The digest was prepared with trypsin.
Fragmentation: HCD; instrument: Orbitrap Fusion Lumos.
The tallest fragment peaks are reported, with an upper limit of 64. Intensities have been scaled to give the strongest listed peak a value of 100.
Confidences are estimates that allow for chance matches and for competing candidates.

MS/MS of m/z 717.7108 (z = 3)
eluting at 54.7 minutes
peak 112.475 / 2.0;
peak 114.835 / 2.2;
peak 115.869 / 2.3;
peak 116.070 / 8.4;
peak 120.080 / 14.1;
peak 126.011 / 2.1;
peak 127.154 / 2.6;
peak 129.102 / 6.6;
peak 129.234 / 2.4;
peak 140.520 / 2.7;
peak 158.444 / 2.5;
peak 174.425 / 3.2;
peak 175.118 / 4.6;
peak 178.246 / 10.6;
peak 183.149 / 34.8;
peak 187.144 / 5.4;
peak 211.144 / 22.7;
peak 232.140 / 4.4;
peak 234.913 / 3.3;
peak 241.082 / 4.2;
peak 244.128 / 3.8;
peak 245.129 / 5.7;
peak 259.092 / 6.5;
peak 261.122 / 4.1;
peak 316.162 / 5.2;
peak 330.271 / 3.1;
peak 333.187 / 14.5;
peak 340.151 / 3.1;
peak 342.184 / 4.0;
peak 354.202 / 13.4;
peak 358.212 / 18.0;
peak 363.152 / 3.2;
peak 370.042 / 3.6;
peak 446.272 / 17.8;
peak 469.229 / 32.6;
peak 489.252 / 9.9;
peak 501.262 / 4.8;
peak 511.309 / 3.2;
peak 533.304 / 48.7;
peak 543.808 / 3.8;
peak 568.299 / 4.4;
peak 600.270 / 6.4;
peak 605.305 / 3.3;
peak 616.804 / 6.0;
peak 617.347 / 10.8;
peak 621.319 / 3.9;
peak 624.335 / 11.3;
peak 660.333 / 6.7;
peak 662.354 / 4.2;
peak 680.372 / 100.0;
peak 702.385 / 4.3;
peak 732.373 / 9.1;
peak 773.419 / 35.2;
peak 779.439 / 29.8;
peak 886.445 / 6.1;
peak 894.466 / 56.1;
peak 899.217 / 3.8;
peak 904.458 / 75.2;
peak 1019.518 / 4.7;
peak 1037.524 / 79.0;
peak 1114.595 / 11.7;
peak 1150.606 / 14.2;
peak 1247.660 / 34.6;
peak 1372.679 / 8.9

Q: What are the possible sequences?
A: {"ATDKPFLMPIE(+14.02)DVFSITGR": 0.90}

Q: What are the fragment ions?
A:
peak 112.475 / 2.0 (n/a);
peak 114.835 / 2.2 (n/a);
peak 115.869 / 2.3 (n/a);
peak 116.070 / 8.4 (n/a);
peak 120.080 / 14.1 (imm F);
peak 126.011 / 2.1 (n/a);
peak 127.154 / 2.6 (n/a);
peak 129.102 / 6.6 (n/a);
peak 129.234 / 2.4 (n/a);
peak 140.520 / 2.7 (n/a);
peak 158.444 / 2.5 (n/a);
peak 174.425 / 3.2 (n/a);
peak 175.118 / 4.6 (y1+);
peak 178.246 / 10.6 (n/a);
peak 183.149 / 34.8 (internal PI-CO);
peak 187.144 / 5.4 (n/a);
peak 211.144 / 22.7 (internal PI);
peak 232.140 / 4.4 (y2+);
peak 234.913 / 3.3 (n/a);
peak 241.082 / 4.2 (internal E(+14.02)D-H2O);
peak 244.128 / 3.8 (internal DK);
peak 245.129 / 5.7 (internal PF);
peak 259.092 / 6.5 (internal E(+14.02)D);
peak 261.122 / 4.1 (n/a);
peak 316.162 / 5.2 (y3-NH3+);
peak 330.271 / 3.1 (n/a);
peak 333.187 / 14.5 (y3+);
peak 340.151 / 3.1 (n/a);
peak 342.184 / 4.0 (internal LMP);
peak 354.202 / 13.4 (internal PIE(+14.02));
peak 358.212 / 18.0 (internal PFL);
peak 363.152 / 3.2 (n/a);
peak 370.042 / 3.6 (n/a);
peak 446.272 / 17.8 (y4+);
peak 469.229 / 32.6 (internal PIE(+14.02)D);
peak 489.252 / 9.9 (internal PFLM);
peak 501.262 / 4.8 (b9++);
peak 511.309 / 3.2 (n/a);
peak 533.304 / 48.7 (y5+);
peak 543.808 / 3.8 (n/a);
peak 568.299 / 4.4 (internal PIE(+14.02)DV);
peak 600.270 / 6.4 (n/a);
peak 605.305 / 3.3 (n/a);
peak 616.804 / 6.0 (n/a);
peak 617.347 / 10.8 (n/a);
peak 621.319 / 3.9 (n/a);
peak 624.335 / 11.3 (y11++);
peak 660.333 / 6.7 (b6+);
peak 662.354 / 4.2 (n/a);
peak 680.372 / 100.0 (y6+);
peak 702.385 / 4.3 (n/a);
peak 732.373 / 9.1 (n/a);
peak 773.419 / 35.2 (b7+);
peak 779.439 / 29.8 (y7+);
peak 886.445 / 6.1 (b8-H2O+);
peak 894.466 / 56.1 (y8+);
peak 899.217 / 3.8 (n/a);
peak 904.458 / 75.2 (b8+);
peak 1019.518 / 4.7 (y9-H2O+);
peak 1037.524 / 79.0 (y9+);
peak 1114.595 / 11.7 (b10+);
peak 1150.606 / 14.2 (y10+);
peak 1247.660 / 34.6 (y11+);
peak 1372.679 / 8.9 (b12+)

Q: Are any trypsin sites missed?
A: Count: 0.

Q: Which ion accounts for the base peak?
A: m/z 680.372 = y6+; the last 6 residues (FSITGR), charge 1+.

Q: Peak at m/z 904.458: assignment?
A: Peak m/z 904.458 -> b8+: the first 8 residues (ATDKPFLM), charge 1+.